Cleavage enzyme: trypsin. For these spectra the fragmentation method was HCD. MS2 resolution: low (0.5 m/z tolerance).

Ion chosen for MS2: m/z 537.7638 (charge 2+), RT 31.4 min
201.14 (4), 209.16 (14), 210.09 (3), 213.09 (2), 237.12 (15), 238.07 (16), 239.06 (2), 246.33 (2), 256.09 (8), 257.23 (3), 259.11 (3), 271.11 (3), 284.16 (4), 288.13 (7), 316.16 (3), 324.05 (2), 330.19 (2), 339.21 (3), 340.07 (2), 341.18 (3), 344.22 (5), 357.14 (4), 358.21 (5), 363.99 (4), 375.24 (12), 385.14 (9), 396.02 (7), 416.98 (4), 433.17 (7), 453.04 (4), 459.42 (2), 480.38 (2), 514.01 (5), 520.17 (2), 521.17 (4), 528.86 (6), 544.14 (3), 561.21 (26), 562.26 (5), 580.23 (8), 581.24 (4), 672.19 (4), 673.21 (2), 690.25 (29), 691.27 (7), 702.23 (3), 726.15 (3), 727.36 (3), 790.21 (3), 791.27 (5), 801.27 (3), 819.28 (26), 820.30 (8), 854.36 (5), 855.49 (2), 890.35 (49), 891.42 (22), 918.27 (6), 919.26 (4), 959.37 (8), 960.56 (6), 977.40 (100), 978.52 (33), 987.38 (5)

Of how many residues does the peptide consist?
A total of 9 residues.

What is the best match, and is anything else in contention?
* PSAEEWSIR | 99%

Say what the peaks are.
y8 (977.40); y7 (890.35); y8 isotope (978.52); y5 (690.25); y4 (561.21); y6 (819.28); y7 isotope (891.42); b3-H2O (238.07); y3 (375.24); b4 (385.14); y8-H2O (959.37); b3 (256.09); y6 isotope (820.30); y2 (288.13); y5 isotope (691.27); y8-H2O isotope (960.56); y4 isotope (562.26); y3-NH3 (358.21); y2-NH3 (271.11); y6-H2O (801.27)

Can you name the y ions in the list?
y2, y3, y4, y5, y6, y7 and y8.

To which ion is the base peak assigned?
Peak m/z 977.40 -> y8: the last 8 residues (SAEEWSIR), charge 1+.

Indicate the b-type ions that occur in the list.
b3 and b4.